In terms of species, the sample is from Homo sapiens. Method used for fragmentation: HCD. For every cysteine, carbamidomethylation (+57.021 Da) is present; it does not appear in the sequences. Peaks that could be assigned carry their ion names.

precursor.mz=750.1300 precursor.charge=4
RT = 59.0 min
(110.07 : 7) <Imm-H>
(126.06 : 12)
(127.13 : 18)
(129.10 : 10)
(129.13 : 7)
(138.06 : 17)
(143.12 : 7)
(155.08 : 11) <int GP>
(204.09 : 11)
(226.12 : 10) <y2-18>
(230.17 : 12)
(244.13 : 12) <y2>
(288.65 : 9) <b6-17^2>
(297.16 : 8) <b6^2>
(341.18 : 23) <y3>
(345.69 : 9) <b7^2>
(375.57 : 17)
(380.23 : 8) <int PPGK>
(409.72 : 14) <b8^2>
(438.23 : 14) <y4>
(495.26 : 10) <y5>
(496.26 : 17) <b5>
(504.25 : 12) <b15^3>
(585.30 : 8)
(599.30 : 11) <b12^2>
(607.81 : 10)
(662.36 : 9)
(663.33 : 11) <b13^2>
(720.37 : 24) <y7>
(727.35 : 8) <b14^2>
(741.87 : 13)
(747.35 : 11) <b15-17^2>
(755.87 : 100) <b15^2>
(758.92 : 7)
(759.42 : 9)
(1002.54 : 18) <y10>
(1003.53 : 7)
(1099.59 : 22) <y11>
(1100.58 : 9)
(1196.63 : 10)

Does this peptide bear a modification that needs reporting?
No, none to report.

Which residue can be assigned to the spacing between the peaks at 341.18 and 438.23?
A residue mass of 97.05, that of proline (P), matches the observed gap of 97.05.

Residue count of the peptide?
A total of 30 residues.

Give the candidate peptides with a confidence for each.
- GRPQGPPQQGGHQQGPPPPPPGKPQGPPPQ | 90%

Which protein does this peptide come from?
Salivary acidic proline-rich phosphoprotein 1/2 (PRH1, P02810), residues 123 to 152.

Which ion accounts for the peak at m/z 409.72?
The ion observed at m/z 409.72 is b8^2. It represents the first 8 residues (GRPQGPPQ), charge 2+.